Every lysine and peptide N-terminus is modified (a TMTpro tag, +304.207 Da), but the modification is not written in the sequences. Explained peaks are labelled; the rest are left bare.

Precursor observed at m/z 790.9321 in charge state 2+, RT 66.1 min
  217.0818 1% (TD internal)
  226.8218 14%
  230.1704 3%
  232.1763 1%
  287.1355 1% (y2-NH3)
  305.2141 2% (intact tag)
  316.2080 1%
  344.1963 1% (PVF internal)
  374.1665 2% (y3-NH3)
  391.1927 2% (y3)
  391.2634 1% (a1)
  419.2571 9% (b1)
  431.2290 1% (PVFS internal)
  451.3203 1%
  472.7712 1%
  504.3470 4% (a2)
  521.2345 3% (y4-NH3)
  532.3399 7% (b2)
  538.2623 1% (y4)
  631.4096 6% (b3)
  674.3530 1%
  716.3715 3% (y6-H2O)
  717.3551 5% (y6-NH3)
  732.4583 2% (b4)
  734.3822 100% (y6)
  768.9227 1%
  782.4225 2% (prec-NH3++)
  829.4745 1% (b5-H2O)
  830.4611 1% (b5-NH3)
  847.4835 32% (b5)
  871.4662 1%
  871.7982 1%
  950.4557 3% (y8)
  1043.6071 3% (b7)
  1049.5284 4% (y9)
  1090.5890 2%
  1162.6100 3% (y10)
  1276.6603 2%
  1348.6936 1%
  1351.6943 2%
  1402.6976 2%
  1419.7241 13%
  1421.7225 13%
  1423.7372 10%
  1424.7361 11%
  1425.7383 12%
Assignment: NIVTDPVFSER (99%)
Mods: only the fixed ones | Formula: C64[13C]7H114N16[15N]2O22 | Share of listed intensity explained: 68% | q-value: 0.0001 | From protein: Hypothetical metallo hydrolase (Bd2858, Q6MJC3) | Protein's organism: Bdellovibrio bacteriovorus

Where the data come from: Taxon: Bdellovibrio bacteriovorus HD100. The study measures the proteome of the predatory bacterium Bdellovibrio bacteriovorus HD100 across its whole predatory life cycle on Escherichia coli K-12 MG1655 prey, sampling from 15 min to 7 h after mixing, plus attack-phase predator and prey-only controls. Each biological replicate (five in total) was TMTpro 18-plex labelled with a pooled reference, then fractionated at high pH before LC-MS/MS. Sample details: strain: HD100 and K-12 MG1655; material: cell pellet; genotype: wild type; medium: Ca/HEPES buffer. Cleaved with trypsin. Measurements were performed with Orbitrap Fusion Lumos as the instrument.